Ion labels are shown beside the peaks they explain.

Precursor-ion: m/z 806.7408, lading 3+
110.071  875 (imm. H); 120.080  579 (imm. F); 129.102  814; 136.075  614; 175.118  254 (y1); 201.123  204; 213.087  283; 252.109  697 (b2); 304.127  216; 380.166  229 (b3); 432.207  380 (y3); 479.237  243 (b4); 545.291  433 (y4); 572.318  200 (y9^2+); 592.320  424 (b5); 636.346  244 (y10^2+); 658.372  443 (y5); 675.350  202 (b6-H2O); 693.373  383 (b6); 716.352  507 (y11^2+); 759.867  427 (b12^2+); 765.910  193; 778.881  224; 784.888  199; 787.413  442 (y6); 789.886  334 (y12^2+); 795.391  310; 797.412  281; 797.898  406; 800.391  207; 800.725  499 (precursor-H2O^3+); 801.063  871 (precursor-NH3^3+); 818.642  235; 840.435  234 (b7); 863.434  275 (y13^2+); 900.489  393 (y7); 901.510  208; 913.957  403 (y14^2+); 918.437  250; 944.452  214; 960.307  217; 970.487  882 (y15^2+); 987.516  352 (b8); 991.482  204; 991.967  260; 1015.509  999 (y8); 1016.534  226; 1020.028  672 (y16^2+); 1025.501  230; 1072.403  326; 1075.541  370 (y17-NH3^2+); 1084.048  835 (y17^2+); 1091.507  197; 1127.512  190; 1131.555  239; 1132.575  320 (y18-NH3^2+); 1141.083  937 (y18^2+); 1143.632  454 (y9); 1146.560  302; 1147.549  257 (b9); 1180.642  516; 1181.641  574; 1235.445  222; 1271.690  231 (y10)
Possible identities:
  HNQVLTFFC(cam)QKDLELLC(cam)PR: confident
Precursor error: +0.9 ppm; Intensity explained: 66%; Bonds covered: 17 of 18; Neutral mass: 2417.201 Da; Order not fixed by the main ion series: C17-P18

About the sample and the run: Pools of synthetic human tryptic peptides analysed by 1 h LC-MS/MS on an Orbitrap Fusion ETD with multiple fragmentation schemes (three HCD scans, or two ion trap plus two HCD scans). Conditions of this sample: run type: standard. Acquired with HCD fragmentation. Origin: chemical peptide synthesis.